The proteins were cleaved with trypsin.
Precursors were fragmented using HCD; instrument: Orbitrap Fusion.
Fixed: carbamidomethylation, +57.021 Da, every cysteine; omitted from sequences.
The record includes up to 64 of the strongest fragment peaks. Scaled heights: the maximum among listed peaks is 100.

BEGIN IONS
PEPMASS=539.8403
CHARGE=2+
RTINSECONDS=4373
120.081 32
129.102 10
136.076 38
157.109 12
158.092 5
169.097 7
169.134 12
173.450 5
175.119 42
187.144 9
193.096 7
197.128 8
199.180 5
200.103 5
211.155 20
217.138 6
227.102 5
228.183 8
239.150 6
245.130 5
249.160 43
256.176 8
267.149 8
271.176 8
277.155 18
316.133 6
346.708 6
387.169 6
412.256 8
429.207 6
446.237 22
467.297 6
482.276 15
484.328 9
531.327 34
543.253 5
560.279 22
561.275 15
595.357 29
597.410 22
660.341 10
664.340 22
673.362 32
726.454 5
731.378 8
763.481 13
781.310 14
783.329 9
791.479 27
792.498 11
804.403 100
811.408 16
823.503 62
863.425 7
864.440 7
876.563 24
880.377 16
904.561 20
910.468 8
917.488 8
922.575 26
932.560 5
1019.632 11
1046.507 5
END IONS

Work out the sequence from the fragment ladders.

The precursor ion (m/z 539.8403, charge 2+) has a neutral mass of 1077.666 Da.

y series read C-terminus first; origin at water plus a proton (19.018):
y1 175.119: +156.101 = R
y? 484.328: +309.209 = residues left unassigned
y? 597.410: +113.082 = L/I
y? 726.454: +129.044 = E
y? 823.503: +97.049 = P
y? 922.575: +99.072 = V
Remainder from the last y ion to MH+: 156.10 = R

Reading the b ions from the N-terminus, with a proton (1.007) as the start:
b2 256.176: +255.169 = perhaps R + V (order unknown)
b4 482.276: +226.100 = perhaps E + P (order unknown)
b5 595.357: +113.081 = L/I
b7 791.479: +196.122 = perhaps P + V (order unknown)
b8 904.561: +113.082 = L/I
Mass difference, last b ion to MH+ minus H2O: 156.10 = R

So far the sequence reads RVPEL<196.122>LR, with masses in place of the unread parts. Any L could be I.

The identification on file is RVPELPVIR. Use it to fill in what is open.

- PV: calculated 196.121, observed 196.122
Calculated mass 1077.666 Da; observed 1077.666 Da.

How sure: near certain, 99%
Peak assignments:
y1	175.119
y4	484.328
y5	597.410
y6	726.454
y7	823.503
y7^2	412.256
y8	922.575
b2	256.176
b4	482.276
b5	595.357
b6^2	346.708
b7	791.479
b8	904.561
y1-H2O	157.109
y1-NH3	158.092
y2-NH3	271.176
y4-NH3	467.297
b2-NH3	239.150
a2	228.183
a7	763.481
a8	876.563
prec-NH3^2	531.327
Likely co-fragmented peptide: YIMLNPSSR (2+, m/z 540.78): b2 277.155, y4 446.237, y5 560.279, y6 673.362, y7 804.403, y8 917.488